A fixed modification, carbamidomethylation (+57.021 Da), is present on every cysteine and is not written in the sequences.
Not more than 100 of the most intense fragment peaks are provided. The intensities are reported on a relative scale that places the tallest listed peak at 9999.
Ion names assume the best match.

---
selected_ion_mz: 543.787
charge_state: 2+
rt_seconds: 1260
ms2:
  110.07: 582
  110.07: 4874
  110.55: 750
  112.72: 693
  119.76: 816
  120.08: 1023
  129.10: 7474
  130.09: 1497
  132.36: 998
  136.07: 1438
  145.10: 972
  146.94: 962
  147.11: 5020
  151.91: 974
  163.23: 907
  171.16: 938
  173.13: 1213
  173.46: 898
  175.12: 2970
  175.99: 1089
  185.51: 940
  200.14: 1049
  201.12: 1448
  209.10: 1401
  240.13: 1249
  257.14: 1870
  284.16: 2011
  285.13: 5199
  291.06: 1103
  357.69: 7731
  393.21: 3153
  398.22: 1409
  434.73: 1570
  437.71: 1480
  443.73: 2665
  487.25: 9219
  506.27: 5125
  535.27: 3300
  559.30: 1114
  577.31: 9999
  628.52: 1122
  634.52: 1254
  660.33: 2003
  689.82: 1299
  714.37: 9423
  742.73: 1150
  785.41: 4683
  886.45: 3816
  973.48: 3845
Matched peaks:
- y1, 175.12
- y4, 506.27
- y5, 577.31
- y6, 714.37
- y6++, 357.69
- y7, 785.41
- y7++, 393.21
- y8, 886.45
- y8++, 443.73
- y9, 973.48
- y9++, 487.25
- b2, 201.12
- y5-H2O, 559.30
- y8-H2O++, 434.73
- b3-H2O, 284.16
- a2, 173.13
- prec-NH3++, 535.27
- internal-AH, 209.10
- Imm-H, 110.07
Match: ISTAHATVMR
How sure: 99%
Molecular formula: C45H79N15O14S
Calculated mass: 1085.5652 Da
Explained intensity: 62%
Bonds covered: 7 of 9
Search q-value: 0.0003
From protein: Mutarotase (Fjoh_4705, A5FAR8)
Position in protein: 164-173
Species: Flavobacterium johnsoniae
Residues whose order the peaks leave open: T7-M9

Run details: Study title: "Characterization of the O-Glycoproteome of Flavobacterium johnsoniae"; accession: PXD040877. Source species: Flavobacterium johnsoniae UW101. Sample details: strain: UW101; material: soluble fraction; extract: SDS-PAGE gel bands, trypsin digest. The sample was digested using trypsin. MS used: Orbitrap Fusion Lumos.